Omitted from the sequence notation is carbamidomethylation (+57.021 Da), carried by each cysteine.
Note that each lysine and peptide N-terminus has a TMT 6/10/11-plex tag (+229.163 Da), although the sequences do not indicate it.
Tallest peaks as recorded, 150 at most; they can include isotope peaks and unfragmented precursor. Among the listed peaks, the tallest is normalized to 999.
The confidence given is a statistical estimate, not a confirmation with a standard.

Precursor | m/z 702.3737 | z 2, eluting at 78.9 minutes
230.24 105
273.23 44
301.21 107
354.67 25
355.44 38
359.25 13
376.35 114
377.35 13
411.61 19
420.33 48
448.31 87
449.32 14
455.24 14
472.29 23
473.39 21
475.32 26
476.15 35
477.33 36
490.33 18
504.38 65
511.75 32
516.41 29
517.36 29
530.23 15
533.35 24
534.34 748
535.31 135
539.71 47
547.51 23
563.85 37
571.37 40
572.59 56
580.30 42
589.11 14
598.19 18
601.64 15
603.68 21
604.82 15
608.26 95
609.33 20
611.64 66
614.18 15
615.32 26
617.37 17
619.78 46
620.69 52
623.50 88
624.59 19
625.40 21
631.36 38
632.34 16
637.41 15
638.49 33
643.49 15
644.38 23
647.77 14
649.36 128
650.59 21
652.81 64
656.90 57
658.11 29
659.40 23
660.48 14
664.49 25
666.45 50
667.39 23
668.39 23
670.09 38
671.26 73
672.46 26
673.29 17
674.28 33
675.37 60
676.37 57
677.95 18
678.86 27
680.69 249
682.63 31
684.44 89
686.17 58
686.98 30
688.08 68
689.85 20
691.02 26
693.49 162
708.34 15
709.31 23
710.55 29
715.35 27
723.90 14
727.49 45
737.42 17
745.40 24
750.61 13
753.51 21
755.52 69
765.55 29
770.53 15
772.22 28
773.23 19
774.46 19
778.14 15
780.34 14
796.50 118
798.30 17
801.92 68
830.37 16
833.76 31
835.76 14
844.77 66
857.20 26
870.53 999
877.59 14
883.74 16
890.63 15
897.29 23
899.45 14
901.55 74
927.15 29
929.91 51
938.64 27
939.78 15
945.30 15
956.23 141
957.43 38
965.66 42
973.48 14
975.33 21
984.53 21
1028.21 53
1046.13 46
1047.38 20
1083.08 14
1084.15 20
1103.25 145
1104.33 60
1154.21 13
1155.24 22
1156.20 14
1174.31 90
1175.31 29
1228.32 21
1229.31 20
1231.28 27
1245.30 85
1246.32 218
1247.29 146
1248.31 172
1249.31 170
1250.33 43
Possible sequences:
- AFCFDGTK: near certain, 99%
PTMs: only the fixed ones | Formula: C58[13C]8H100N12[15N]2O17S | Theoretical neutral mass: 1402.7321 Da | Precursor error: +0.6 ppm | Share of listed intensity explained: 41% | Backbone bonds with an ion: 7 of 7 | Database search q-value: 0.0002 | Measured neutral mass: 1402.733 Da | Order not fixed by the main ion series: none
Explained peaks: 273.23 = a(1); 301.21 = b(1); 376.35 = y(1); 377.35 = y(1) M+1; 420.33 = a(2); 448.31 = b(2); 449.32 = b(2) M+1; 477.33 = y(2); 534.34 = y(3); 535.31 = y(3) M+1; 580.30 = a(3); 608.26 = b(3); 609.33 = b(3) M+1; 631.36 = y(4)-H2O; 649.36 = y(4); 693.49 = precursor-H2O^2; 755.52 = b(4); 796.50 = y(5); 870.53 = b(5); 956.23 = y(6); 1103.25 = y(7); 1104.33 = y(7) M+1

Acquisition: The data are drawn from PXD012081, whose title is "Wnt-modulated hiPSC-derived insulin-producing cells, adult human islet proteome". Species: Homo sapiens. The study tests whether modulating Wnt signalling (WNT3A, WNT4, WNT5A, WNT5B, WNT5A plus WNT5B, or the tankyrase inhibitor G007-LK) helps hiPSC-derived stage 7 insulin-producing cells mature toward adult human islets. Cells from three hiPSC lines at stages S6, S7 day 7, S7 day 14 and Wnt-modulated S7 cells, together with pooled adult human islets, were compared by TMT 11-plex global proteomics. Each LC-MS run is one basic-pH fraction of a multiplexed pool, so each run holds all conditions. Experimental condition: run type: fraction series; material: hiPSC-derived pancreatic endocrine cells and adult pancreatic islets (mixed in TMT pool); extract: basic pH reversed-phase peptide fraction. The protease here was trypsin. Instrument and fragmentation method: Orbitrap Fusion, CID. Fragment tolerance: 0.5 m/z.